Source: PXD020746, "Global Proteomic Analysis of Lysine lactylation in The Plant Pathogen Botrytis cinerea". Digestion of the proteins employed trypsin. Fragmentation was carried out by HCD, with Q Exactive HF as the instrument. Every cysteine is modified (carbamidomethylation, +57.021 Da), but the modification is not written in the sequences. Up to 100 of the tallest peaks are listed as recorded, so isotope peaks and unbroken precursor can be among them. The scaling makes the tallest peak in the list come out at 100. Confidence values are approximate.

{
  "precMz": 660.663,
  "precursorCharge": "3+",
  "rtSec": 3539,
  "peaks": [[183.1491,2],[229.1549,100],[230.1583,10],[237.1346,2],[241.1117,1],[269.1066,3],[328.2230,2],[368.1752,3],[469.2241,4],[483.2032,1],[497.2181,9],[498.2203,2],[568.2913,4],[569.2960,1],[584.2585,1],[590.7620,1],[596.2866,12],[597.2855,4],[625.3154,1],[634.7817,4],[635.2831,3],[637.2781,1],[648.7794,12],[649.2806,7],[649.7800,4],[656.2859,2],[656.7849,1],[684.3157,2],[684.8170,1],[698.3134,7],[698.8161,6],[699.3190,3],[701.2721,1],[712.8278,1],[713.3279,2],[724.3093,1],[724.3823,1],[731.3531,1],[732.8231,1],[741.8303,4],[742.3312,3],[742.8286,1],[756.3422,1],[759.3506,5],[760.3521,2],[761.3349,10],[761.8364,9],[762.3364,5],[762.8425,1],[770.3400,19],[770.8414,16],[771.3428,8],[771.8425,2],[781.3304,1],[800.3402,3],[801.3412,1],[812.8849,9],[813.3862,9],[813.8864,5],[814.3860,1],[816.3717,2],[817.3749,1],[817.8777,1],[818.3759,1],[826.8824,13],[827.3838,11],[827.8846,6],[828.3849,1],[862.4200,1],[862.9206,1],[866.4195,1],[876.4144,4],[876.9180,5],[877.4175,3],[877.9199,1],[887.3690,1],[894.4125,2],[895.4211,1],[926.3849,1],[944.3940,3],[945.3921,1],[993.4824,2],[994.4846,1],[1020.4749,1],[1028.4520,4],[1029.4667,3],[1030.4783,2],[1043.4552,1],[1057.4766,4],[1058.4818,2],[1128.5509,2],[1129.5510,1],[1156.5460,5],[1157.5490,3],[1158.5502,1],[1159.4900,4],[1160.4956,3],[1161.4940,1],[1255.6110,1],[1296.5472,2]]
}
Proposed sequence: LDMHVYGPDMHVSGIVPL
Assignment confidence: 99%
PTMs: none; Chemical formula: C89H138N22O25S2; Bonds covered: 12 of 17
Peaks accounted for: 229.15 = y2; 328.22 = y3; 497.22 = b4; 596.29 = b5; 759.35 = b6; 816.37 = b7; 1028.45 = b9; 1159.49 = b10; 1296.55 = b11; 648.78 = b11^2; 698.31 = b12^2; 741.83 = b13^2; 770.34 = b14^2; 826.88 = b15^2; 876.41 = b16^2; 732.82 = b13-18^2; 761.33 = b14-18^2; 469.22 = a4; 568.29 = a5; 731.35 = a6; 237.13 = internal HV; 241.11 = internal MH-28; 269.11 = internal MH; 368.18 = internal MHV; 483.20 = internal DMHV; 230.16 = y2 isotope; 498.22 = b4 isotope; 569.30 = a5 isotope; 597.29 = b5 isotope; 649.28 = b11^2 isotope; 649.78 = b11^2 2nd isotope; 698.82 = b12^2 isotope; 699.32 = b12^2 2nd isotope; 742.33 = b13^2 isotope; 742.83 = b13^2 2nd isotope; 760.35 = b6 isotope; 761.84 = b14-18^2 isotope; 762.34 = b14-18^2 2nd isotope; 762.84 = b14-18^2 3rd isotope; 770.84 = b14^2 isotope; 771.34 = b14^2 2nd isotope; 771.84 = b14^2 3rd isotope; 817.37 = b7 isotope; 818.38 = b7 2nd isotope; 827.38 = b15^2 isotope; 827.88 = b15^2 2nd isotope; 828.38 = b15^2 3rd isotope; 876.92 = b16^2 isotope; 877.42 = b16^2 2nd isotope; 877.92 = b16^2 3rd isotope; 1160.50 = b10 isotope; 1161.49 = b10 2nd isotope